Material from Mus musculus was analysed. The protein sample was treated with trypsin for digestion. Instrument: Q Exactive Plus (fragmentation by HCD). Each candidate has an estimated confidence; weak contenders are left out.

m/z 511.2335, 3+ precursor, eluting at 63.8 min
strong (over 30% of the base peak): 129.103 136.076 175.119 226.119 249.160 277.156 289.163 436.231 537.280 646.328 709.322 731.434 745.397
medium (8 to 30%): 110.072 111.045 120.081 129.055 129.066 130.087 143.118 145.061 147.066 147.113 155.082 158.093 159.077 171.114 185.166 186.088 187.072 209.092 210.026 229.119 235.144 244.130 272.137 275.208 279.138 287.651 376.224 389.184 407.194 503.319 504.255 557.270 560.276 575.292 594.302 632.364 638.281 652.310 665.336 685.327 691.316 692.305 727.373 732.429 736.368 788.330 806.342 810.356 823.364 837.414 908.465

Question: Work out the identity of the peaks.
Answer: 120.081 (immonium F), 136.076 (immonium Y), 158.093 (y1-NH3), 175.119 (y1), 226.119 (b2-H2O), 244.130 (b2), 272.137 (y2-NH3), 289.163 (y2), 389.184 (b3-H2O), 407.194 (b3), 436.231 (y3), 537.280 (y4), 638.281 (b6), 652.310 (y5), 692.305 (y6-NH3), 709.322 (b7), 806.342 (b8-NH3), 823.364 (b8)

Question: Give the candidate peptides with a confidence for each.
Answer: {"DKYSSGANGDTFNR": "near certain, 99%"}
Likely interfering peptide: IYVAANSGAR (2+), giving 277.156 (b2), 376.224 (b3), 504.255 (y5), 575.292 (y6), 646.328 (y7), 745.397 (y8), 908.465 (y9)